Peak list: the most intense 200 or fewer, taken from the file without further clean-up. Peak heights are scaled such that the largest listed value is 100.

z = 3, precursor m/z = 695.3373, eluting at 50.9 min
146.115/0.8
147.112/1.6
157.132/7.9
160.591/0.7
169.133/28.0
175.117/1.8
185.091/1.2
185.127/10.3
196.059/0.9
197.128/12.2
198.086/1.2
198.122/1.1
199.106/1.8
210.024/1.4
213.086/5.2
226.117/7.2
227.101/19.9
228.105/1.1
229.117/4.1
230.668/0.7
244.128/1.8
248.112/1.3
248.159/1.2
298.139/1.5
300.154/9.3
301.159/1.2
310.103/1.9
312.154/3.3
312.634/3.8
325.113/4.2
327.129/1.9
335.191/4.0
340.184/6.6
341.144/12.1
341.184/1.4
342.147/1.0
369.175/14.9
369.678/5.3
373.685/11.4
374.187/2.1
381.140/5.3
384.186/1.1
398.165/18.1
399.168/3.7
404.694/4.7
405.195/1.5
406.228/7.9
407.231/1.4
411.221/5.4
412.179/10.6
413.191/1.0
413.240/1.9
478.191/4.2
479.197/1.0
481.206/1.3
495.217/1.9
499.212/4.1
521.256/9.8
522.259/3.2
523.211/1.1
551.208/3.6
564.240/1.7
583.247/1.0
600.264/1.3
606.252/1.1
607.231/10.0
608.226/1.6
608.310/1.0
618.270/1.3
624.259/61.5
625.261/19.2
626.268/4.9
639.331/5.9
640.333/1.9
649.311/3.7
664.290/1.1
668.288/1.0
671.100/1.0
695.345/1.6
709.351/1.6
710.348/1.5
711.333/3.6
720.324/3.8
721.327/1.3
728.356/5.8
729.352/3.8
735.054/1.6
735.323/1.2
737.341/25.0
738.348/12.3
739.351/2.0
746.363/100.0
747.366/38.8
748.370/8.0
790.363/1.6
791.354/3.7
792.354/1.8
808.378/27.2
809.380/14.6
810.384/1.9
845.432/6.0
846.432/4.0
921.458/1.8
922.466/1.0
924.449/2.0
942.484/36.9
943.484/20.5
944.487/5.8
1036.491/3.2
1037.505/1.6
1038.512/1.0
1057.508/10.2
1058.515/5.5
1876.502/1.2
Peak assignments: 147.112 y1, 248.159 y2, 335.191 y3, 406.228 y4, 521.256 y5, 649.311 y6, 746.363 y7, 373.685 y7++, 845.432 y8, 942.484 y9, 1057.508 y10, 728.356 y7-H2O, 298.139 int(EAP), 300.154 int(ALD), 312.154 int(DPV), 340.184 int(PEL), 341.144 int(PQD), 411.221 int(APEL), 412.179 int(PQDA), 413.240 int(LALD), 499.212 int(PQDAS), 639.331 int(PELALD), 301.159 int(ALD) isotope, 342.147 int(PQD) isotope, 374.187 y7++ isotope, 407.231 y4 isotope, 522.259 y5 isotope, 640.333 int(PELALD) isotope, 747.366 y7 isotope, 748.370 y7 2nd isotope, 846.432 y8 isotope, 943.484 y9 isotope, 944.487 y9 2nd isotope, 1058.515 y10 isotope
Proposed peptide: [+42.0106]-M[+15.9949]GGEAPELALDPVPQDASTK
Conf.: good
Mods: acetylation on the N-terminus and oxidation on M1; Formula: C88H142N22O34S; Monoisotopic mass: 2082.9780 Da; Precursor mass error: +5.8 ppm; Intensity explained: 46%; Protein match: Apoptosis regulator BAX (BAX, Q07812); Measured neutral mass: 2082.990 Da

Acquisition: Material from Homo sapiens was analysed. The study searches for proteins that interact with the NADPH oxidase NOX4, which sits in the endoplasmic reticulum. HEK293 cells with and without stable NOX4 overexpression were SILAC-labelled, NOX4 was immunoprecipitated, and heavy and light precipitates were combined. Five experiments were run with forward and reverse label swaps, each gel lane cut into 8 slices. Sample conditions: strain: HEK293; material: NOX4 co-immunoprecipitate from cell lysate; treatment: bait: anti-NOX4 antibody; mixed: NOX4 overexpressing versus control HEK293 cells; fraction: gel slice 03. Protein digestion was performed with trypsin. The fragments were produced by HCD.